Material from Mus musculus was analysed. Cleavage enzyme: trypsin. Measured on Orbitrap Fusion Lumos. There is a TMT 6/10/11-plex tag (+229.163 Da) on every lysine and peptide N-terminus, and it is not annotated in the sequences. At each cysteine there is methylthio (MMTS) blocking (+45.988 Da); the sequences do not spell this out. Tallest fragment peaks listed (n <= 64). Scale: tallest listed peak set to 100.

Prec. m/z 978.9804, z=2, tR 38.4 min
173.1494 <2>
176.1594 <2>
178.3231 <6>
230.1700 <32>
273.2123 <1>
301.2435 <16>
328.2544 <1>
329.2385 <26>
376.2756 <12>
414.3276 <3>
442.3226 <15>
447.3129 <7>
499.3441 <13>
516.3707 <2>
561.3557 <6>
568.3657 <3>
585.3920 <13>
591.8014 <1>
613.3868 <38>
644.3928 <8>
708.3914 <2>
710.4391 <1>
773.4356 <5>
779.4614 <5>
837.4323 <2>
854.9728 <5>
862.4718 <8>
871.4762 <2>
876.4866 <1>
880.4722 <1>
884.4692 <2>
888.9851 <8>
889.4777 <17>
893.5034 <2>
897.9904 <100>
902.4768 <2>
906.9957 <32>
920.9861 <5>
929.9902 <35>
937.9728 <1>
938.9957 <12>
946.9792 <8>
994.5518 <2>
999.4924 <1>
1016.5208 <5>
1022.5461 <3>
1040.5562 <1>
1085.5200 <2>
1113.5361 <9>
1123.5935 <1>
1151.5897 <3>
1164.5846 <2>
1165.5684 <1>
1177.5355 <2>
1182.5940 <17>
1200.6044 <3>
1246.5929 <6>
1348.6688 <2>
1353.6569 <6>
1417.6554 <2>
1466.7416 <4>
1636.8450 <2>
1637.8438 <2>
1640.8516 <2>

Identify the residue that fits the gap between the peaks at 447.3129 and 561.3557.
Observed 114.0428, residue mass 114.0429, matched to asparagine (N).

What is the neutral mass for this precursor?
1955.946 Da, the result of (m/z minus 1.00728) times 2.

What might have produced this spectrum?
1. VLGNPS[+79.9663]NEEM[+15.9949]NAK (99%)

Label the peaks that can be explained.
tag ion = 230.1700 | a1 = 301.2435 | b1 = 329.2385 | y1 = 376.2756 | a2 = 414.3276 | b2 = 442.3226 | y2 = 447.3129 | b3 = 499.3441 | y3 = 561.3557 | a4 = 585.3920 | b4 = 613.3868 | y4-CH4SO = 644.3928 | y4 = 708.3914 | b5 = 710.4391 | y5-CH4SO = 773.4356 | b6-H3PO4 = 779.4614 | y5 = 837.4323 | b7-H3PO4 = 893.5034 | y6-CH4SO = 902.4768 | precursor-H3PO4²⁺ = 929.9902 | precursor-CH4SO²⁺ = 946.9792 | y7-CH4SO = 1016.5208 | b8-H3PO4 = 1022.5461 | b9-H3PO4 = 1151.5897 | y9-H3PO4 = 1246.5929 | y11-H3PO4 = 1417.6554